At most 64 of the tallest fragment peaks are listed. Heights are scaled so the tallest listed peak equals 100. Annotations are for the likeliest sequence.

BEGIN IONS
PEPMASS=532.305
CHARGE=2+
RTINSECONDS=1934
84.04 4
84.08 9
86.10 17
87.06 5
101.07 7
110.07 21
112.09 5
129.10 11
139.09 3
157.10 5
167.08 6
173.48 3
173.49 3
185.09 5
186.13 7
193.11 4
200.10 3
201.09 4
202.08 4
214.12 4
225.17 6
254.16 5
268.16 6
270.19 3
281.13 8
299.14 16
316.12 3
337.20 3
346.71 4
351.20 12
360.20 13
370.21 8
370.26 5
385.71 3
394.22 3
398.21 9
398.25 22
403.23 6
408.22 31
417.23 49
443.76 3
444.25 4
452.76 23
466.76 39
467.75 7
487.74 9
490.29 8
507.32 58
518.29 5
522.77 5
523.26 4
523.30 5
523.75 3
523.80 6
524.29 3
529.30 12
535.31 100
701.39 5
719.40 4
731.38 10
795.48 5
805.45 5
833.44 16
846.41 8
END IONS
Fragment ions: {"imm(Q-17)": 84.04, "imm(L/I)": 86.10, "imm(N)": 87.06, "imm(Q)": 101.07, "imm(H)": 110.07, "imm(R-17)": 112.09, "PS-28 internal": 157.10, "PS-18 internal": 167.08, "PS internal": 185.09, "NV-28 internal": 186.13, "SN internal": 202.08, "NV internal": 214.12, "b4^2": 268.16, "b2": 270.19, "PSN-18 internal": 281.13, "PSN internal": 299.14, "b6-18^2": 351.20, "b6^2": 360.20, "a3": 370.26, "PSNV internal": 398.21, "b3": 398.25, "b7-18^2": 408.22, "b7^2": 417.23, "b8^2": 466.76, "a4": 507.32, "b4-17": 518.29, "prec-18^2": 523.30, "prec-17^2": 523.80, "y5": 529.30, "b4": 535.31, "b6-18": 701.39, "b6": 719.40, "a7": 805.45, "b7": 833.44}
Proposed peptide: RIQHPSNVL (99%)
Chemical formula: C46H78N16O13; Theoretical neutral mass: 1062.5934 Da; Bonds covered: 6 of 8; Organism: Homo sapiens; Measured neutral mass: 1062.595 Da

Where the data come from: The specimen is from Homo sapiens. Sample conditions: run type: fraction series; strain: SK-N-MC expressing HLA-A*02:01; material: cells; health: Ewing sarcoma; treatment: interferon gamma; dose: 100 IU/mL; time: 24 h; extract: HLA class I peptides (bb7.2 immunoprecipitation); fraction: 4. Was there a digestion step? No, the peptides were measured without protease treatment. The instrument was Orbitrap Fusion, and the fragmentation method was HCD.